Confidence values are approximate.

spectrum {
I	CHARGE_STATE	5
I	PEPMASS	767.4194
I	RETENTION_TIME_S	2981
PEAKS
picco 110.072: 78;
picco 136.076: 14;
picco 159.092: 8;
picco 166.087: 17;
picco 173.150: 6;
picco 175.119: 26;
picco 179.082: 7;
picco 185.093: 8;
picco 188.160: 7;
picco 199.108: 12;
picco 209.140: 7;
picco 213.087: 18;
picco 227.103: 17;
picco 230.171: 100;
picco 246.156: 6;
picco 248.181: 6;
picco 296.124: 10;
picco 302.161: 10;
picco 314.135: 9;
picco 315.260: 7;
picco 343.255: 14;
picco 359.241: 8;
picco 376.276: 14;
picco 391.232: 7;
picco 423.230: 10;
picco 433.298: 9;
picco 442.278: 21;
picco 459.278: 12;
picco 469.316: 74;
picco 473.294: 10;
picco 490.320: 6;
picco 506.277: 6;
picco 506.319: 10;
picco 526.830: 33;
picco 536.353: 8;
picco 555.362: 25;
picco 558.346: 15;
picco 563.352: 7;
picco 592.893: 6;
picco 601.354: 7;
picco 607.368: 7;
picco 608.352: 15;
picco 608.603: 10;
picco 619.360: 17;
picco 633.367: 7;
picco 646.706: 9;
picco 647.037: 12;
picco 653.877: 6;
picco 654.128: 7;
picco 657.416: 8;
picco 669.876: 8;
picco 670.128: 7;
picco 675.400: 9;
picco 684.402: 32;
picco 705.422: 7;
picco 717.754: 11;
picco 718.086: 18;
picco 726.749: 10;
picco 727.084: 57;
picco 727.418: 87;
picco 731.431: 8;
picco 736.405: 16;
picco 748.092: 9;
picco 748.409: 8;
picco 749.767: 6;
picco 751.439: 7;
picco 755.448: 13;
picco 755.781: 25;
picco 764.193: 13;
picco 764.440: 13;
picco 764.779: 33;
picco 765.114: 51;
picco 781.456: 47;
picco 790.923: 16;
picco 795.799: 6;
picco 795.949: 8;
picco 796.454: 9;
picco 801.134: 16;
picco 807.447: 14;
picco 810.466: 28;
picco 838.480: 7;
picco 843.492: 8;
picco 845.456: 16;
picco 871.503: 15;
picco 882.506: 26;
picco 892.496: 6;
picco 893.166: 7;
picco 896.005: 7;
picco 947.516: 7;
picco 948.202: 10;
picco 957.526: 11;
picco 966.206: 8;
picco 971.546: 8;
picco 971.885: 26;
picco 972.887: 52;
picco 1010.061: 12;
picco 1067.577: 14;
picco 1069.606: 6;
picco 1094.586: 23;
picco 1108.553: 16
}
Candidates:
1. [TMT6plex]-LYTEAWDK[TMT6plex]DK[TMT6plex]IQIHVM[Oxidation]PDTPEIM[Oxidation]LAR (99%)
Formula: C164[13C]12H281N38[15N]3O49S2; Calculated monoisotopic mass: 3832.0512 Da; Intensity explained: 54%; Bond coverage: 22 of 25; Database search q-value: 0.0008; Species: Mus musculus; Observed mass: 3832.061 Da
Fragment ions:
mz,ion
110.072,immonium H
136.076,immonium Y
159.092,immonium W
175.119,y1
230.171,tag ion
246.156,y2
296.124,int. PDT-H2O
314.135,int. PDT
315.260,a1
343.255,b1
359.241,y3
391.232,y7-CH4SO++
423.230,y7++
442.278,y4-CH4SO
506.277,y4
506.319,b2
555.362,y5-CH4SO
607.368,b3
619.360,y5
646.706,b10+++
647.037,b10+++ 13C
684.402,b11+++
727.084,b12+++
727.418,b12+++ 13C
736.405,b4
748.409,y6
764.779,b13+++
765.114,b13+++ 13C
781.456,y7-CH4SO
790.923,b9++
807.447,b5
810.466,b14+++
843.492,b15+++
845.456,y7
882.506,y8-CH4SO
892.496,b16+++
947.516,y20+++
1094.586,y10-CH4SO
1108.553,b7

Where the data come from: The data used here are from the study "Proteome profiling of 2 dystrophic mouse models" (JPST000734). The sample was obtained from Mus musculus. The digestion used trypsin. Tandem mass spectra were obtained on Q Exactive by means of HCD fragmentation.